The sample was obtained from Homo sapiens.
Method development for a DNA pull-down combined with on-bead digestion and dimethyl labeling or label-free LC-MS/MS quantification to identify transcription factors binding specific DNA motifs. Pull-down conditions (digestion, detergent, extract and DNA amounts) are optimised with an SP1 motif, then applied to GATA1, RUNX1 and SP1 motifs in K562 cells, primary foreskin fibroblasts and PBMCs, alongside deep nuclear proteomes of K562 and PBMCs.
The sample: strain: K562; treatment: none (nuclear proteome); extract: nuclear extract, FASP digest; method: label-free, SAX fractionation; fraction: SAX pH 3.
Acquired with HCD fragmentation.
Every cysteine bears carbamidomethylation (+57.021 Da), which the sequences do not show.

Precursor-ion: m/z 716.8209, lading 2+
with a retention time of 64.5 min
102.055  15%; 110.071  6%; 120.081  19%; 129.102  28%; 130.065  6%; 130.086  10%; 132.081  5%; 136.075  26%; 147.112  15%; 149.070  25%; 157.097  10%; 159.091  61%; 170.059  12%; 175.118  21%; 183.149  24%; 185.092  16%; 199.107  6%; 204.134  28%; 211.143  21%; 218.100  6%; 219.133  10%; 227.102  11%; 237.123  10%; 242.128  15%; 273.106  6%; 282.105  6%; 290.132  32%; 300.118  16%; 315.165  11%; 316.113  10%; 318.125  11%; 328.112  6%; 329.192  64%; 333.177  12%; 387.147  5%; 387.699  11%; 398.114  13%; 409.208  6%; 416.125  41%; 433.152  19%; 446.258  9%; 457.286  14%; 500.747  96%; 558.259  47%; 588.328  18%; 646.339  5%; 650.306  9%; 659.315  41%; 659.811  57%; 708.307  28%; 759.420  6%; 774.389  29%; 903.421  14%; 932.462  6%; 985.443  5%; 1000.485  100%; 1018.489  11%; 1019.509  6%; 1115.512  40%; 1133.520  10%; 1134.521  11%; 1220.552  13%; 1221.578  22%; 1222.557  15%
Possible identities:
- WMDPEGEMKPGR (prob. 99%)
Modified residues: none
Chemical formula: C61H93N17O19S2
Calculated monoisotopic mass: 1431.6275 Da
Mass error: -0.2 ppm
Backbone bonds with an ion: 7 of 11
Source protein: Activated RNA polymerase II transcriptional coactivator p15 (SUB1, P53999)
Precursor neutral mass: 1431.627 Da
Peak identities:
102.055  15% imm. E; 110.071  6% ?; 120.081  19% ?; 129.102  28% ?; 130.065  6% ?; 130.086  10% ?; 132.081  5% ?; 136.075  26% ?; 147.112  15% ?; 149.070  25% ?; 157.097  10% ?; 159.091  61% imm. W; 170.059  12% ?; 175.118  21% y1; 183.149  24% ?; 185.092  16% ?; 199.107  6% int. PE-CO; 204.134  28% ?; 211.143  21% ?; 218.100  6% ?; 219.133  10% ?; 227.102  11% int. PE; 237.123  10% ?; 242.128  15% ?; 273.106  6% ?; 282.105  6% ?; 290.132  32% a2; 300.118  16% b2-H2O; 315.165  11% ?; 316.113  10% int. EGE; 318.125  11% b2; 328.112  6% ?; 329.192  64% y3; 333.177  12% ?; 387.147  5% ?; 387.699  11% y7++; 398.114  13% ?; 409.208  6% ?; 416.125  41% ?; 433.152  19% b3; 446.258  9% ?; 457.286  14% y4; 500.747  96% y9++; 558.259  47% y10++; 588.328  18% y5; 646.339  5% ?; 650.306  9% ?; 659.315  41% ?; 659.811  57% ?; 708.307  28% precursor-NH3++; 759.420  6% ?; 774.389  29% y7; 903.421  14% ?; 932.462  6% ?; 985.443  5% ?; 1000.485  100% y9; 1018.489  11% ?; 1019.509  6% ?; 1115.512  40% y10; 1133.520  10% ?; 1134.521  11% ?; 1220.552  13% ?; 1221.578  22% ?; 1222.557  15% ?
Another precursor seems to contribute: LPSDSGDLEALEGK [z=2] - y1 147.112, y2 204.134, b2 211.143, y3 333.177, y4 446.258, y6 646.339, y7 759.420, b10 985.443, y12 1220.552